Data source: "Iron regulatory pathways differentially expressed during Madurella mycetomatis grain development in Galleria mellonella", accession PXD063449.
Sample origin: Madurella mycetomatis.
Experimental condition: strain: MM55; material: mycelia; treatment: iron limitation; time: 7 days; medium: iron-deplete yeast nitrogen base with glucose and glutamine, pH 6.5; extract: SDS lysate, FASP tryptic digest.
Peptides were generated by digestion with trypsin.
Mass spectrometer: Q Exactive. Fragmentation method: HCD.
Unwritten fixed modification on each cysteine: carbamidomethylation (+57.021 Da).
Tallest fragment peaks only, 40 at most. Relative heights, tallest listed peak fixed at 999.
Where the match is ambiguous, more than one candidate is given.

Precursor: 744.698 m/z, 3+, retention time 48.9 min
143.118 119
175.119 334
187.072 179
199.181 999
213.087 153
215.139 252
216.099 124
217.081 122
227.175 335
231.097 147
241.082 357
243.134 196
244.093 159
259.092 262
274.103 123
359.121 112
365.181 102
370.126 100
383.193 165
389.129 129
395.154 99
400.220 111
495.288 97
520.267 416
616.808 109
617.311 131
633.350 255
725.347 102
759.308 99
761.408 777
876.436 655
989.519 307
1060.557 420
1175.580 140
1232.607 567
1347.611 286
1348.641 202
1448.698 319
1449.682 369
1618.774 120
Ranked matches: {"IIEEEGLTDGDALDQLGCKR": "99%"}
Elemental formula: C92H154N26O36S | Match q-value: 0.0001 | Protein match: DNA-directed RNA polymerases I, II, and III subunit RPABC5 (MMYC01_202902, A0A175WC11) | Residues: 34-53 | Species: Madurella mycetomatis | Order not fixed by the main ion series: G6-D9, G17-K19
Identified fragments:
143.118 119 n/a
175.119 334 y1
187.072 179 int. EG
199.181 999 a2
213.087 153 n/a
215.139 252 int. LT
216.099 124 int. DQ-28
217.081 122 int. TD
227.175 335 b2
231.097 147 int. EE-28
241.082 357 int. EE-18
243.134 196 int. IE
244.093 159 int. DQ
259.092 262 int. EE
274.103 123 int. TDG
359.121 112 int. DGDA
365.181 102 n/a
370.126 100 n/a
383.193 165 n/a
389.129 129 int. TDGD
395.154 99 n/a
400.220 111 n/a
495.288 97 n/a
520.267 416 y4
616.808 109 y11^2+
617.311 131 y11^2+ isotope
633.350 255 y5
725.347 102 n/a
759.308 99 n/a
761.408 777 y6
876.436 655 y7
989.519 307 y8
1060.557 420 y9
1175.580 140 y10
1232.607 567 y11
1347.611 286 n/a
1348.641 202 n/a
1448.698 319 n/a
1449.682 369 n/a
1618.774 120 y15